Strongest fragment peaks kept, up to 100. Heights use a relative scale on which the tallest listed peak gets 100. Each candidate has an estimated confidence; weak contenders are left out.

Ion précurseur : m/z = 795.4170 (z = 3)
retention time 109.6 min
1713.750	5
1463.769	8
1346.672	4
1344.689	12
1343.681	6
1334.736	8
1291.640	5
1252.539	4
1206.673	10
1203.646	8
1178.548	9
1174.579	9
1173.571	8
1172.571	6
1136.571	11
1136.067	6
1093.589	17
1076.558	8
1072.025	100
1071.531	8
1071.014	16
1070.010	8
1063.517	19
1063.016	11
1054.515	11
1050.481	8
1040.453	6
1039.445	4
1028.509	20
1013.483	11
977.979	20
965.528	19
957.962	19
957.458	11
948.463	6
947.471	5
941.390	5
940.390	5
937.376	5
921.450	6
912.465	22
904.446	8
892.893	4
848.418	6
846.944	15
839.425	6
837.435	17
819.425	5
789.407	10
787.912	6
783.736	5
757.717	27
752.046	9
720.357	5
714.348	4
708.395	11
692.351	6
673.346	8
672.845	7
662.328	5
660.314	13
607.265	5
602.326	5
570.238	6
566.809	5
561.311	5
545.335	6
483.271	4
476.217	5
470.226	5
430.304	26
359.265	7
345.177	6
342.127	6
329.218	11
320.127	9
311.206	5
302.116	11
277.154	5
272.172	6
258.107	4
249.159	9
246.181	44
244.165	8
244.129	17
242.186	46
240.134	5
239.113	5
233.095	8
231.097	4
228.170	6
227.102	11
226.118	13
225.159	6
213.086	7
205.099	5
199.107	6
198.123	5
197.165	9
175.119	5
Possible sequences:
1) IKSTMMTQEQIQKEYDALVK (prob. 0.90)
Modifications: none | Chemical formula: C103H174N26O34S2 | Precursor mass error: +6.9 ppm | Intensity explained: 61% | Bonds covered: 16 of 19 | Protein: Unconventional myosin-VI (MYO6, Q9UM54) | Residues: 885-904 | Taxon: Homo sapiens | Observed mass: 2383.229 Da
Labelled peaks:
| m/z | ion |
|---|---|
| 1072.025 | y18(2+) |
| 242.186 | b2 |
| 246.181 | y2 |
| 757.717 | y19(3+) |
| 430.304 | y4 |
| 912.465 | y15(2+) |
| 977.979 | b16(2+) |
| 1028.509 | y17(2+) |
| 1063.517 | y18-NH3(2+) |
| 965.528 | y8 |
| 837.435 | y7 |
| 1093.589 | y9 |
| 846.944 | y14(2+) |
| 329.218 | b3 |
| 708.395 | y6 |
| 1063.016 | y18-H2O(2+) |
| 302.116 | STM-H2O internal |
| 1013.483 | b17(2+) |
| 1136.571 | y19(2+) iso1 |
| 789.407 | prec-H2O(3+) |
| 1206.673 | y10 |
| 320.127 | STM internal |
| 1178.548 | b10 |
| 1070.010 | b18(2+) |
| 1463.769 | y12 |
| 1076.558 | y9-NH3 |
| 233.095 | TM internal |
| 1334.736 | y11 |
| 1050.481 | b9 |
| 359.265 | y3 |
| 225.159 | b2-NH3 |
| 1136.067 | y19(2+) |
| 787.912 | y13-NH3(2+) |
| 692.351 | b6 |
| 921.450 | b8 |
| 228.170 | y2-H2O |
| 545.335 | y5 |
| 561.311 | b5 |
| 311.206 | b3-H2O |
| 1291.640 | b11 |
| 819.425 | y7-H2O |
| 205.099 | TM-CO internal |
| 483.271 | y8(2+) |
| 258.107 | QE internal |

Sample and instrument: The study's record names Homo sapiens and Mus musculus. The enzyme used for digestion was trypsin. MS/MS acquired on Q Exactive.